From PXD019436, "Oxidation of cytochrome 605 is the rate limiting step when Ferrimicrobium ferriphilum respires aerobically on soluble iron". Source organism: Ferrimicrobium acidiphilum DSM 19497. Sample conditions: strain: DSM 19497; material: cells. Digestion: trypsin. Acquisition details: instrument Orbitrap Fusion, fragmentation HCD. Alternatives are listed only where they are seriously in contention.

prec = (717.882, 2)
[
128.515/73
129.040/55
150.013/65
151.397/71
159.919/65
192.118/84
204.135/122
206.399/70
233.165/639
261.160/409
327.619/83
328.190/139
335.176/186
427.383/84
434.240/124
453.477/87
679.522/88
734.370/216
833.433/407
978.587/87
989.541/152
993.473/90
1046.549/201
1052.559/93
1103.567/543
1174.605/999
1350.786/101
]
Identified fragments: 204.14 is y2 +GK, 335.18 is y3 +M, 434.24 is y4 +V, 734.37 is y6 +NW, 833.43 is y7 +V, 989.54 is y9 +GV, 1046.55 is y10 +G, 1103.57 is y11 +G, 1174.61 is y12 +A, 261.16 is b2 +LF, 233.17 is a2
Rank 1: LFAGGGVVNWVMGK
Match confidence: 99%
Modifications: none | Matched intensity: 75% | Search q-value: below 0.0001 | Protein: Protein translocase subunit SecA (secA, A0A0D8FVV7) | Residues: 591-604 | Precursor neutral mass: 1433.749 Da | Order not fixed by the main ion series: L1-F2, G6-V7, N9-W10, G13-K14